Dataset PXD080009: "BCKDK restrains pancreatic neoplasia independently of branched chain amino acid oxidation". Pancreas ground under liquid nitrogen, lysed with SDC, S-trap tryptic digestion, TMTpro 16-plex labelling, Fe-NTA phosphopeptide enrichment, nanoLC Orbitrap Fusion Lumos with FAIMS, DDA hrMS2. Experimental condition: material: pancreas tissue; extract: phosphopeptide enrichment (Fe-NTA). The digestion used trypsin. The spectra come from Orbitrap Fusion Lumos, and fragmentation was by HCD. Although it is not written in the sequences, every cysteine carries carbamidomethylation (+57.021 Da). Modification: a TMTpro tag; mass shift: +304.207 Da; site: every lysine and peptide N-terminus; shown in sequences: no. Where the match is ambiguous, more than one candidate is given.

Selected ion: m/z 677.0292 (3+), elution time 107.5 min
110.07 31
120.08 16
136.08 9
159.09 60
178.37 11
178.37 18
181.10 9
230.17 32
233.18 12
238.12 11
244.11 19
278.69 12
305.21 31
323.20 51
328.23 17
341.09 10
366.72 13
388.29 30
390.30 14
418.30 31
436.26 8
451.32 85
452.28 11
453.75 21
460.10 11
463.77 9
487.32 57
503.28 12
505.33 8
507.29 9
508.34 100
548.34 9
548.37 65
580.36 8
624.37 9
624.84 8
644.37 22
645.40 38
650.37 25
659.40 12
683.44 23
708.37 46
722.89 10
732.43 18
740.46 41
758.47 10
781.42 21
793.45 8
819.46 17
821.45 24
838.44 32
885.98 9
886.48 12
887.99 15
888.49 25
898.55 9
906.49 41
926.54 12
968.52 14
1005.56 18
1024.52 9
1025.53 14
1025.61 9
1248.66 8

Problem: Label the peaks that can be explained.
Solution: 451.32 = y1, 508.34 = y2, 645.40 = y3, 323.20 = y3++, 732.43 = y4, 366.72 = y4++, 819.46 = y5, 906.49 = y6, 453.75 = y6++, 1005.56 = y7, 503.28 = y7++, 1248.66 = y9, 624.84 = y9++, 722.89 = y11++, 418.30 = b1, 781.42 = b4, 838.44 = b5, 1024.52 = b6, 888.49 = y6-H2O, 487.32 = b2-H3PO4, 683.44 = b4-H3PO4, 740.46 = b5-H3PO4, 926.54 = b6-H3PO4, 1025.61 = b7-H3PO4, 390.30 = a1, 644.37 = parent-H3PO4+++, 244.11 = internal GW, 110.07 = imm(H), 159.09 = imm(W), 305.21 = whole tag

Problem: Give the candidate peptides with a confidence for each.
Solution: LS[Phospho]PVGWVSSSHGK 99%

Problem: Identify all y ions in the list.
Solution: y1, y2, y3, y4, y5, y6, y7, y9 and y11.